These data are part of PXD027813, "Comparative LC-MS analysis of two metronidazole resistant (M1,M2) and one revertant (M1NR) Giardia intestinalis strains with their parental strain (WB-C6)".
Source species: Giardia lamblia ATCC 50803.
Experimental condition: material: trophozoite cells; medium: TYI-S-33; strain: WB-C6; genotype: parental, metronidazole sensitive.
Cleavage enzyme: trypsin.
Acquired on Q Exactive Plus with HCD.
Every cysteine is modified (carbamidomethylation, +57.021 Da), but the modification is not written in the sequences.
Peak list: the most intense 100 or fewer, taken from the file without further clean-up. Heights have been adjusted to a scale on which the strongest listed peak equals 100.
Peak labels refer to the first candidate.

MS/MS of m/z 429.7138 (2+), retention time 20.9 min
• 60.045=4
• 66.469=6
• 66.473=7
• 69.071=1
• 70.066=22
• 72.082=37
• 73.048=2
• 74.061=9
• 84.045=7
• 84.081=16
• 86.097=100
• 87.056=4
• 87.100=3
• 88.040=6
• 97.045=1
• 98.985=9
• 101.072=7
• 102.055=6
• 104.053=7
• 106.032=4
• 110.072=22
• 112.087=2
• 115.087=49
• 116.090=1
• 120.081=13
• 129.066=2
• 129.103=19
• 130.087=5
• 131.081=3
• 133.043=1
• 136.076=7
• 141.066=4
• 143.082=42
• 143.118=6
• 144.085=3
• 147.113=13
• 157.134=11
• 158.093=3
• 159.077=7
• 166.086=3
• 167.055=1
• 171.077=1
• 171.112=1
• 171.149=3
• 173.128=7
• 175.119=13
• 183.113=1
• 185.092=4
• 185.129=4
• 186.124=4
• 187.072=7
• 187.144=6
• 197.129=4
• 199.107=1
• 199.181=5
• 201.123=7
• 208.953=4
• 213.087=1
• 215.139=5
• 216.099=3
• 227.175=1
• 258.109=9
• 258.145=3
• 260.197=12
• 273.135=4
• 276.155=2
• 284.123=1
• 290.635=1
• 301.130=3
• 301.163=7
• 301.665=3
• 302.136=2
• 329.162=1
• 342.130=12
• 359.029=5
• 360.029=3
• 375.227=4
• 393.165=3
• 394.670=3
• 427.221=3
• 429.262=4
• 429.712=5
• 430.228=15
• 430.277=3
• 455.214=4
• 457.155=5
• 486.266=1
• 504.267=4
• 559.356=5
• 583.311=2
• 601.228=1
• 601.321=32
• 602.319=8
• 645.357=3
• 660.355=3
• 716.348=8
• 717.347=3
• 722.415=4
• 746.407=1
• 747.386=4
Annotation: imm P 70.066, imm E-H2O 84.045, imm K-NH3 84.081, imm L/I 86.097, imm L/I M+1 87.100, imm D 88.040, imm E 102.055, a2 115.087, a2 M+1 116.090, y1-H2O 129.103, y1-NH3 130.087, b2 143.082, b2 M+1 144.085, y1 147.113, int(AD-CO) 159.077, int(DP-CO) 185.092, int(AD) 187.072, int(DP) 213.087, b3 258.109, y2 260.197, int(ADP) 284.123, y5++ 301.163, y5++ M+1 301.665, int(DPE) 342.130, y3 375.227, parent++ 429.712, int(PEDL) 455.214, int(DPED) 457.155, y4 504.267, y5-H2O 583.311, y5 601.321, y5 M+1 602.319, y6 716.348, y6 M+1 717.347
Interpretation: AADPEDLK
Estimated probability: 0.99
Mods: none
Formula: C36H59N9O15
Monoisotopic mass: 857.4131 Da
Matched intensity: 57%
Source protein: Ankyrin repeat protein 1 (GL50803_0016435, A8BL12)